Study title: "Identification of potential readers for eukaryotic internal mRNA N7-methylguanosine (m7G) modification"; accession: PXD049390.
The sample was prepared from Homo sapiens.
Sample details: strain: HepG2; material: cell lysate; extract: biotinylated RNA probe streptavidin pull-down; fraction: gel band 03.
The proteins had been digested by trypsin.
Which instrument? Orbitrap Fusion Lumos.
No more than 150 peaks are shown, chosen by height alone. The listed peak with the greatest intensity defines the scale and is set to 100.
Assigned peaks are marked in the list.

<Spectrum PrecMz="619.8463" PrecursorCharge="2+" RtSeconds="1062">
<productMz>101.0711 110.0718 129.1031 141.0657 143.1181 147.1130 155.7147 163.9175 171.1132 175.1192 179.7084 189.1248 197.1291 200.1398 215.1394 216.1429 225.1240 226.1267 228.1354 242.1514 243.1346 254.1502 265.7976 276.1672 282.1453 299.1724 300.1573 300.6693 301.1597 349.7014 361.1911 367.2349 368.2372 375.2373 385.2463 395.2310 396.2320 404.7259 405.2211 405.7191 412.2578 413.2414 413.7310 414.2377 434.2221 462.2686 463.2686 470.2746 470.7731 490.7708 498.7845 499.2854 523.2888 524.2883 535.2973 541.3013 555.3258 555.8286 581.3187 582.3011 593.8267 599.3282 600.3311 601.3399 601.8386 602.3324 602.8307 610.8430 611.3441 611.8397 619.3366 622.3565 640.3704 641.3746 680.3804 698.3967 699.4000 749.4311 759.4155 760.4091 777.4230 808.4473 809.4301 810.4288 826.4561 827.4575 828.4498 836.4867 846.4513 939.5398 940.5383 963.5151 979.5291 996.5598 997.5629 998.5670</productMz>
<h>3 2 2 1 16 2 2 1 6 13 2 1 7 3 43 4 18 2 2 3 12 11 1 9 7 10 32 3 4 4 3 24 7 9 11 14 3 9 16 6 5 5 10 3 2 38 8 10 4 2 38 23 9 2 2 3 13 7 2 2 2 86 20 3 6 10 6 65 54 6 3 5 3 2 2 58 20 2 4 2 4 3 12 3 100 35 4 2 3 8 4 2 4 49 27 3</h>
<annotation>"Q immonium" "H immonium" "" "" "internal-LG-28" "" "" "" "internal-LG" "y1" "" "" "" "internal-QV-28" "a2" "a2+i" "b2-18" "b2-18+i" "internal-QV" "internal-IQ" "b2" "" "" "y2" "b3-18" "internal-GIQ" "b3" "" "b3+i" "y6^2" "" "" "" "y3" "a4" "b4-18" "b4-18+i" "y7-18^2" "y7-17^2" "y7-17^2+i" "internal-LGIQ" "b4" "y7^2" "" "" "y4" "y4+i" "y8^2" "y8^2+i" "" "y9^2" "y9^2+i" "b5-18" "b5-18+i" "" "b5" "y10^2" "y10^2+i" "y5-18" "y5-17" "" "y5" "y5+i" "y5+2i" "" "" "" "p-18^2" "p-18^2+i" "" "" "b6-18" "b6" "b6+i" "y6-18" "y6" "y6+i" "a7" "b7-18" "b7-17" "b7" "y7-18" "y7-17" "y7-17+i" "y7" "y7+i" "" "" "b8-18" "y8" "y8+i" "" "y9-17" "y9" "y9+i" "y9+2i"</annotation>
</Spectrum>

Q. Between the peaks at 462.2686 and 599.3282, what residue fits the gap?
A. A residue mass of 137.0589, that of histidine (H), matches the observed gap of 137.0596.

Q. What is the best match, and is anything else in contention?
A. ELGIQVHSVTR
Estimated confidence: 99%